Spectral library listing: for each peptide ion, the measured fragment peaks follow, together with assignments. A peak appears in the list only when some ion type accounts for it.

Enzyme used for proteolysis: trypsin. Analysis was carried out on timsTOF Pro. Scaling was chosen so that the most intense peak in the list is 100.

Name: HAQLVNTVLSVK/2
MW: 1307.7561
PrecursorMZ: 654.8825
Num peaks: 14
319.149 34 b(3)-H2O
423.232 31 b(8)-H2O++
450.244 32 b(4)
549.313 53 b(5)
645.879 62 precursor-H2O++
760.450 80 y(7)
764.402 77 b(7)
846.451 49 b(8)-NH3
859.520 70 y(8)
863.466 100 b(8)
972.607 82 y(9)
1045.572 62 b(10)-H2O
1083.641 35 y(10)-NH3
1171.697 77 y(11)
P(correct): 99%